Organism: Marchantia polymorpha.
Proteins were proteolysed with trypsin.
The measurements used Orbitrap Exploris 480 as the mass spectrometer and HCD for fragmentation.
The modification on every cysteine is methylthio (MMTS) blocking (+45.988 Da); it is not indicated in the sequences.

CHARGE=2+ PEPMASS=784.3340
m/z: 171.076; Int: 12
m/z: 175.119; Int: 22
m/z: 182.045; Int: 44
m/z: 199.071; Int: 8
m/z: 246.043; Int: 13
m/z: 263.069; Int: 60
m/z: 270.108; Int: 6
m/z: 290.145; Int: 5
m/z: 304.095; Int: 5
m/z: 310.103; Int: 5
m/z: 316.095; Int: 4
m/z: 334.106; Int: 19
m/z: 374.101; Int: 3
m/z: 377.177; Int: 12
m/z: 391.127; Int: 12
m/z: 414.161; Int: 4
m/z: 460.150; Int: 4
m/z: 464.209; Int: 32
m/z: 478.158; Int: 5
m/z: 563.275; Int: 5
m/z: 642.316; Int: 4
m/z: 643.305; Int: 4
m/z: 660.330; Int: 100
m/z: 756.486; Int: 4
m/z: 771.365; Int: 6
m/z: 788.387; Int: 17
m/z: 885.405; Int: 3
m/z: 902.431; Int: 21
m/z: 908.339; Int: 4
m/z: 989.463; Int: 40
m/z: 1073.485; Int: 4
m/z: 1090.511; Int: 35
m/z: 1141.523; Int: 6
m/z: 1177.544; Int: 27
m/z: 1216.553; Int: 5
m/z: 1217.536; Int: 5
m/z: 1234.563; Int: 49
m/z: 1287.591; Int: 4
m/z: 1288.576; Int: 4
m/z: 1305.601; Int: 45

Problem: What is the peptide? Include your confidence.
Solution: DM(ox)AGSTSNQPVSSDR
Est. probability: 99%

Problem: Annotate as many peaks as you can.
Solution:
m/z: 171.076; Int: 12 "?"
m/z: 175.119; Int: 22 "y1+"
m/z: 182.045; Int: 44 "?"
m/z: 199.071; Int: 8 "b2-CH4SO+"
m/z: 246.043; Int: 13 "?"
m/z: 263.069; Int: 60 "b2+"
m/z: 270.108; Int: 6 "b3-CH4SO+"
m/z: 290.145; Int: 5 "y2+"
m/z: 304.095; Int: 5 "?"
m/z: 310.103; Int: 5 "?"
m/z: 316.095; Int: 4 "b3-H2O+"
m/z: 334.106; Int: 19 "b3+"
m/z: 374.101; Int: 3 "?"
m/z: 377.177; Int: 12 "y3+"
m/z: 391.127; Int: 12 "b4+"
m/z: 414.161; Int: 4 "b5-CH4SO+"
m/z: 460.150; Int: 4 "b5-H2O+"
m/z: 464.209; Int: 32 "y4+"
m/z: 478.158; Int: 5 "b5+"
m/z: 563.275; Int: 5 "y5+"
m/z: 642.316; Int: 4 "y6-H2O+"
m/z: 643.305; Int: 4 "y6-NH3+"
m/z: 660.330; Int: 100 "y6+"
m/z: 756.486; Int: 4 "?"
m/z: 771.365; Int: 6 "y7-NH3+"
m/z: 788.387; Int: 17 "y7+"
m/z: 885.405; Int: 3 "y8-NH3+"
m/z: 902.431; Int: 21 "y8+"
m/z: 908.339; Int: 4 "b9+"
m/z: 989.463; Int: 40 "y9+"
m/z: 1073.485; Int: 4 "y10-NH3+"
m/z: 1090.511; Int: 35 "y10+"
m/z: 1141.523; Int: 6 "?"
m/z: 1177.544; Int: 27 "y11+"
m/z: 1216.553; Int: 5 "y12-H2O+"
m/z: 1217.536; Int: 5 "y12-NH3+"
m/z: 1234.563; Int: 49 "y12+"
m/z: 1287.591; Int: 4 "y13-H2O+"
m/z: 1288.576; Int: 4 "y13-NH3+"
m/z: 1305.601; Int: 45 "y13+"

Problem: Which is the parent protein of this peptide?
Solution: non-specific serine/threonine protein kinase (AXG93_1962s1450, A0A176WDH3), residues 383 to 397.

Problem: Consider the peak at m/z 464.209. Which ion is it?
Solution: The ion y4+ gives the peak at m/z 464.209; it corresponds to the last 4 residues (SSDR), charge 1+.